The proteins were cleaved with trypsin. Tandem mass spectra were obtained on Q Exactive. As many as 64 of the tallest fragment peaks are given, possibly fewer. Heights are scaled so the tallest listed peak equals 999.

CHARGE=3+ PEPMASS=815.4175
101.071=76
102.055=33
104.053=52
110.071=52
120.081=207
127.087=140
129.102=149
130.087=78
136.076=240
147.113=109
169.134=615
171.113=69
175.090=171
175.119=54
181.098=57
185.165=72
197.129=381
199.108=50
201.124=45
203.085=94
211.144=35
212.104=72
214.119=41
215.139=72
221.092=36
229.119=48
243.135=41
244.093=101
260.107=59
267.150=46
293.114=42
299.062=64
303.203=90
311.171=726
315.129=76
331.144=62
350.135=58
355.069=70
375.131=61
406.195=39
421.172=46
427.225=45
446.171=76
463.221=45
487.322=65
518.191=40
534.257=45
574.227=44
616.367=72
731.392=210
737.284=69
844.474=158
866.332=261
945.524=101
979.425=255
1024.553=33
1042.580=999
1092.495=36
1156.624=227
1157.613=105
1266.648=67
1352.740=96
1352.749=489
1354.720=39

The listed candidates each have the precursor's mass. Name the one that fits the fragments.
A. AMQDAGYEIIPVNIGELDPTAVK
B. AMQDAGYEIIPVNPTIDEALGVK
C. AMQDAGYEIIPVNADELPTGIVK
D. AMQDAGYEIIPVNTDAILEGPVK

Option B, AMQDAGYEIIPVNPTIDEALGVK. Matched b and y ion counts: 12 for A, 18 for B, 12 for C and 12 for D.

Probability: 0.99
Matched peaks: {"y_10": 1042.580, "internal PVN": 311.171, "internal PV-CO": 169.134, "internal PV": 197.129, "b_8": 866.332, "b_9": 979.425, "imm. Y": 136.076, "y_11": 1156.624, "y_7": 731.392, "a_2": 175.090, "y_8": 844.474, "y_1-H2O": 129.102, "y_1": 147.113, "y_9": 945.524, "internal QD": 244.093, "y_13": 1352.740, "b_2": 203.085, "y_3": 303.203, "y_1-NH3": 130.087, "internal QDA": 315.129, "imm. Q": 101.071, "b_4": 446.171, "internal TI": 215.139, "y_6": 616.367, "internal NP": 212.104, "internal LG": 171.113, "b_7": 737.284, "y_5": 487.322, "b_3": 331.144, "internal MQD": 375.131, "internal MQ": 260.107, "internal GYE": 350.135, "internal PT-H2O": 181.098, "imm. M": 104.053, "internal PT": 199.108, "internal ID": 229.119, "internal AGYE": 421.172, "internal GYEI": 463.221, "internal ID-CO": 201.124, "b_6": 574.227, "internal YE": 293.114, "internal VN": 214.119, "internal EI": 243.135, "internal YEI": 406.195, "internal GY": 221.092, "b_10": 1092.495, "internal IP": 211.144, "y_10-H2O": 1024.553, "imm. E": 102.055}